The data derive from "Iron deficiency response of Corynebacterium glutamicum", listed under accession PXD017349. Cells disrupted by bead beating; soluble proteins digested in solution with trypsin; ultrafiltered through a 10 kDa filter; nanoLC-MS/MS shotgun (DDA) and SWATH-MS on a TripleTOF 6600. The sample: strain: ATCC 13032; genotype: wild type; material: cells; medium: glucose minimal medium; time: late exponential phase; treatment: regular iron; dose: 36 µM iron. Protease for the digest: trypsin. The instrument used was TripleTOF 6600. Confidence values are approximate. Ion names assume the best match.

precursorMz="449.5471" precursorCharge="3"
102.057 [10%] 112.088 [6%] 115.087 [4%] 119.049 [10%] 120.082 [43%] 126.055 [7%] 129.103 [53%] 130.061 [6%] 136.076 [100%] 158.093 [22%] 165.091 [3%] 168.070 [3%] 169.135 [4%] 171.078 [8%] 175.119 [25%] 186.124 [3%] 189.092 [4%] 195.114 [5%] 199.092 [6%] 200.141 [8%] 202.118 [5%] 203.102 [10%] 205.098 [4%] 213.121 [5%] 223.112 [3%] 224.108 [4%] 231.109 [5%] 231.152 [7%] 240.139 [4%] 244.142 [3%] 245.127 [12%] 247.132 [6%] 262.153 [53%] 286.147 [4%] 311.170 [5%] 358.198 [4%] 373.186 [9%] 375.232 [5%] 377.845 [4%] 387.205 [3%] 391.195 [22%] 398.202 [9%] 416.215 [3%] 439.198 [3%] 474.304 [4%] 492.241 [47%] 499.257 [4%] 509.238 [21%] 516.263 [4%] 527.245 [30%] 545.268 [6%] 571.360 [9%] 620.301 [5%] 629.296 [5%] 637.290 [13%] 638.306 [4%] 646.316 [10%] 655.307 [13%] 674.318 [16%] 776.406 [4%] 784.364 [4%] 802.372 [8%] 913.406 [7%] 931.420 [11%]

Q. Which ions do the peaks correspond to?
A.
mz,ion
175.119,y1 +R
262.153,y2 +S
391.195,y3 +E
492.241,y4 +T
655.307,y5 +Y
802.372,y6 +F
931.420,y7 +E
416.215,b4
158.093,y1-NH3
244.142,y2-H2O
245.127,y2-NH3
373.186,y3-H2O
637.290,y5-H2O
784.364,y6-H2O
913.406,y7-H2O
398.202,b4-H2O
527.245,b5-H2O
674.318,b6-H2O
200.141,int(AK)
112.088,imm R-NH3
120.082,imm F
136.076,imm Y

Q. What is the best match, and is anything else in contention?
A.
* ESAKEFYTESR - confident

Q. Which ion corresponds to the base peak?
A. m/z 136.076 represents imm Y, namely the immonium ion of tyrosine.

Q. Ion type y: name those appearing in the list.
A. y1, y2, y3, y4, y5, y6 and y7.

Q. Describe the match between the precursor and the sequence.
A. The error is +3.3 ppm, given a calculated m/z of 449.5456.